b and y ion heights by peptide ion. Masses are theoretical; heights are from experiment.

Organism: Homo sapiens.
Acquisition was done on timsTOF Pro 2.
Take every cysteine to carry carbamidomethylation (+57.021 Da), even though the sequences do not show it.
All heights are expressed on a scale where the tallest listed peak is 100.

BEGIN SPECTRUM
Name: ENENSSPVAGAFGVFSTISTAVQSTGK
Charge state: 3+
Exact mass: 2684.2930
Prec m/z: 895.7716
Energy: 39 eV
m/e	rel_int	annotation
392.214	66	y4
487.178	86	b4
520.273	8	y5
574.210	41	b5
619.341	68	y6
661.242	100	b6
690.378	22	y7
791.426	42	y8
857.364	48	b8
878.458	60	y9
879.457	50	y18^2
991.542	39	y10
1056.459	48	b11
1056.552	27	y22^2
1092.589	42	y11
1179.622	47	y12
1221.611	21	y25^2
1326.690	48	y13
1359.618	38	b14
END SPECTRUM

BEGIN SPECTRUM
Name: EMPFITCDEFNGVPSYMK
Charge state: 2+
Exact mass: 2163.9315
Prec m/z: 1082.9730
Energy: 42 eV
m/e	rel_int	annotation
278.153	56	y2
358.143	40	b3
441.217	48	y3
505.212	53	b4
618.296	65	b5
625.301	44	y5
724.370	58	y6
895.434	20	y8
1123.443	100	b9
1171.545	46	y10
1286.572	60	y11
1540.645	40	b13
END SPECTRUM

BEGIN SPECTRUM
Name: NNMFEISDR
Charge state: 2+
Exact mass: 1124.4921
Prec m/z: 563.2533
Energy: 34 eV
m/e	rel_int	annotation
229.093	32	b2
360.134	17	b3
377.178	42	y3
490.262	5	y4
619.305	100	y5
636.245	12	b5
766.373	65	y6
897.413	32	y7
END SPECTRUM

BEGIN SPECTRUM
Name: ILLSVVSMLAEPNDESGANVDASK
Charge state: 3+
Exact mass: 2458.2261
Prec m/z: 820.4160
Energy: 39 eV
m/e	rel_int	annotation
227.175	90	b2
305.182	61	y3
340.259	83	b3
420.209	83	y4
427.292	33	b4
519.277	55	y5
625.428	55	b6
633.320	21	y6
652.292	100	y13^2
704.357	49	y7
712.460	62	b7
716.813	74	y14^2
761.379	38	y8
843.501	43	b8
848.411	83	y9
956.585	47	b9
977.453	53	y10
1092.480	47	y11
1156.665	44	b11
1206.523	37	y12
1303.576	41	y13
1432.619	40	y14
1503.656	62	y15
1616.740	55	y16
END SPECTRUM

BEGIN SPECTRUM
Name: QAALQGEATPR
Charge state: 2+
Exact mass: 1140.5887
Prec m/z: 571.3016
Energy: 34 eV
m/e	rel_int	annotation
630.321	75	y6
758.379	100	y7
871.463	86	y8
942.500	95	y9
1013.537	36	y10
END SPECTRUM

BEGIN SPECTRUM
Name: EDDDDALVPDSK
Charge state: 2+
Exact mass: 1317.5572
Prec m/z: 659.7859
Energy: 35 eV
m/e	rel_int	annotation
446.225	52	y4
658.377	65	y6
661.195	51	b6
729.414	47	y7
774.279	100	b7
1074.495	32	y10
END SPECTRUM

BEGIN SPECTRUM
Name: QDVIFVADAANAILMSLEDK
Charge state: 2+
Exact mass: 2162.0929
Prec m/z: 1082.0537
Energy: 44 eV
m/e	rel_int	annotation
343.161	48	b3
456.245	70	b4
504.266	21	y4
591.298	41	y5
603.314	88	b5
702.382	81	b6
722.339	32	y6
773.419	51	b7
835.423	100	y7
888.446	42	b8
948.507	10	y8
1133.587	39	y10
1204.624	59	y11
1390.688	11	y13
1461.725	94	y14
END SPECTRUM

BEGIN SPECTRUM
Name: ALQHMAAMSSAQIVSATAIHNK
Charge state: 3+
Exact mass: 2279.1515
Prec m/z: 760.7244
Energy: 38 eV
m/e	rel_int	annotation
313.187	49	b3
342.195	26	y6^2
398.215	38	y3
427.704	63	b8^2
450.246	61	b4
470.764	58	y9^2
471.220	42	b9^2
511.299	32	y4
514.736	44	b10^2
550.255	70	b11^2
581.286	51	b5
582.336	36	y5
614.284	47	b12^2
652.324	51	b6
683.383	17	y6
723.361	44	b7
754.421	52	y7
841.453	100	y8
854.401	39	b8
940.521	50	y9
941.433	58	b9
984.493	64	y19^2
1028.465	16	b10
1048.522	51	y20^2
1053.605	38	y10
1099.502	40	b11
1181.664	45	y11
1227.561	17	b12
END SPECTRUM

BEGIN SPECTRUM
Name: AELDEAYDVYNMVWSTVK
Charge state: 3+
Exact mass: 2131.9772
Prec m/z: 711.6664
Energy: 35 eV
m/e	rel_int	annotation
434.261	77	y4
558.241	72	b5
620.340	49	y5
629.278	79	b6
719.409	100	y6
792.341	12	b7
907.368	72	b8
964.492	73	y8
1006.436	69	b9
1127.555	93	y9
1341.651	28	y11
END SPECTRUM

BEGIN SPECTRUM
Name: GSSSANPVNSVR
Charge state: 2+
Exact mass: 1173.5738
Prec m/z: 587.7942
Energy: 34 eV
m/e	rel_int	annotation
361.219	11	y3
390.162	30	b5
475.262	23	y4
504.205	37	b6
574.331	23	y5
601.258	28	b7
671.383	100	y6
700.326	28	b8
785.426	35	y7
856.464	32	y8
901.401	11	b10
943.496	4	y9
1030.528	12	y10
END SPECTRUM

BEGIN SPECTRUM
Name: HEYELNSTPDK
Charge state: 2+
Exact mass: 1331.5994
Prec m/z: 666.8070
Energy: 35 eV
m/e	rel_int	annotation
267.109	75	b2
359.193	100	y3
430.172	77	b3
460.240	64	y4
547.272	51	y5
559.215	55	b4
661.315	49	y6
672.299	51	b5
774.399	78	y7
786.342	25	b6
903.442	40	y8
974.421	33	b8
1066.505	37	y9
1195.548	34	y10
END SPECTRUM

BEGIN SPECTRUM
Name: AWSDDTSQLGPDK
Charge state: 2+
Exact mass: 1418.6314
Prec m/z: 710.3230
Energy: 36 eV
m/e	rel_int	annotation
258.124	100	b2
359.193	49	y3
416.214	10	y4
657.357	60	y6
744.389	88	y7
845.436	74	y8
960.463	65	y9
1075.490	52	y10
1162.522	68	y11
END SPECTRUM